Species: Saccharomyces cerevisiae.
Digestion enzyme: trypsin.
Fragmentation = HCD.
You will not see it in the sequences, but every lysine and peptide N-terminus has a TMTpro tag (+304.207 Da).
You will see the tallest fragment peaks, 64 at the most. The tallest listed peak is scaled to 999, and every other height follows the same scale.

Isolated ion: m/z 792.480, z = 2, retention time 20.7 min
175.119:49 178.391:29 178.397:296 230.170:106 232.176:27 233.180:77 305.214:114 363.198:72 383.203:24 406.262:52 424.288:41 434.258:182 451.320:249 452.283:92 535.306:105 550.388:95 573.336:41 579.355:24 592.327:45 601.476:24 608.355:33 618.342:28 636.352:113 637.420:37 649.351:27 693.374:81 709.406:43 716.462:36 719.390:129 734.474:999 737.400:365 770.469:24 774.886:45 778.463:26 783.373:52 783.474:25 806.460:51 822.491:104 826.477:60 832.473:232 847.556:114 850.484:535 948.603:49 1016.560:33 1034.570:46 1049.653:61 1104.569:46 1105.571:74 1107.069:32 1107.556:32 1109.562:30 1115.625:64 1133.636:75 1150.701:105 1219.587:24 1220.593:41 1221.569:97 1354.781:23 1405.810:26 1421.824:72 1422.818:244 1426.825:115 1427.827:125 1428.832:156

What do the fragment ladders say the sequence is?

Precursor at m/z 792.480 and 2+, hence neutral mass 1582.945 Da.

Here is the y series, read from the C-terminus and starting from water plus a proton (19.018):
y1 451.320: +432.302 = K(+304.21)
y2 550.388: +99.068 = V
y3 637.420: +87.032 = S
y4 734.474: +97.054 = P
y5 847.556: +113.082 = L/I
y6 948.603: +101.047 = T
y7 1049.653: +101.050 = T
y8 1150.701: +101.048 = T
Spacing between the final y ion and MH+: 433.25 = E with the terminal +304.21

b ladder, read from the N-terminal end, beginning with a proton (1.007):
b1 434.258: +433.251 = E with the terminal +304.21
b2 535.306: +101.048 = T
b3 636.352: +101.046 = T
b4 737.400: +101.048 = T
b5 850.484: +113.084 = L/I
b7 1034.570: +184.086 = maybe P + S; order not shown
b8 1133.636: +99.066 = V
Remaining mass between the last b ion and MH+ - H2O: 432.31 = K(+304.21)

ETTTLPSVK, calculated mass 1582.943 Da, is the peptide that was matched. These steps cannot tell L from I.

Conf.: 0.99
Explained peaks:
y1 +K: 451.320
y2 +V: 550.388
y3 +S: 637.420
y4 +P: 734.474
y5 +L: 847.556
y6 +T: 948.603
y7 +T: 1049.653
y8 +T: 1150.701
b1 +E: 434.258
b2 +T: 535.306
b3 +T: 636.352
b4 +T: 737.400
b5 +L: 850.484
b7 +PS: 1034.570
b8 +V: 1133.636
y4-18: 716.462
b3-18: 618.342
b4-18: 719.390
b5-18: 832.473
b7-18: 1016.560
b8-18: 1115.625
a1: 406.262
a3: 608.355
a4: 709.406
a5: 822.491
precursor-18^2: 783.474
tag ion: 305.214